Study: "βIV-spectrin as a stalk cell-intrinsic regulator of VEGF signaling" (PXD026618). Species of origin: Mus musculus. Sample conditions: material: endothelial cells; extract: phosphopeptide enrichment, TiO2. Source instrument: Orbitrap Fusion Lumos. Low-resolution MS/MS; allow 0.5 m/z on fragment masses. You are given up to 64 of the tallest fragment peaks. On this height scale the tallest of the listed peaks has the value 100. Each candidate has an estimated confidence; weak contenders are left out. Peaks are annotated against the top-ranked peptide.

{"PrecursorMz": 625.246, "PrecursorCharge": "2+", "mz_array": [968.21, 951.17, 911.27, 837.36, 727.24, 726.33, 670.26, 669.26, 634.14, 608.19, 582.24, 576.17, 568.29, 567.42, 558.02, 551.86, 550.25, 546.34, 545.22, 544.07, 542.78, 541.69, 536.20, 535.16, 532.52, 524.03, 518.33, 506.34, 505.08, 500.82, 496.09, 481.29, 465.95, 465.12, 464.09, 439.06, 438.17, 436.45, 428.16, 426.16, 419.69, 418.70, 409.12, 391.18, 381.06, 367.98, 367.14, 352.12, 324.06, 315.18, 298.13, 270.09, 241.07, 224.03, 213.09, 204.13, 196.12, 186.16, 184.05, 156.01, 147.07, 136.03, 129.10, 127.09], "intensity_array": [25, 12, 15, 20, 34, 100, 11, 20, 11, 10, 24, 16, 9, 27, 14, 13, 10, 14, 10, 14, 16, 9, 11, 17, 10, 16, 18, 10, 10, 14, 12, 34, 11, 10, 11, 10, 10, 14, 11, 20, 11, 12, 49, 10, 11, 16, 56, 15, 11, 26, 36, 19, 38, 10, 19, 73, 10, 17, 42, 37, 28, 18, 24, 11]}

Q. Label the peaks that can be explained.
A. 127.09 [b2-H3PO4], 129.10 [y1-H2O], 136.03 [imm(Y)], 147.07 [y1], 184.05 [b3-H3PO4], 204.13 [y2], 241.07 [b4-H3PO4], 298.13 [b5-H3PO4], 367.14 [y3], 367.98 [y3 13C], 426.16 [b6-H3PO4], 481.29 [y4], 524.03 [b6], 576.17 [precursor-H3PO4(2+)], 582.24 [y5], 669.26 [y6], 670.26 [y6 13C], 726.33 [y7], 727.24 [y7 13C], 837.36 [y8-NH3], 911.27 [y9]

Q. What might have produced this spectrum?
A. GS[Phospho]GGGQGSTNYGK
How sure: 0.99

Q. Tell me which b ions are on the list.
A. b6.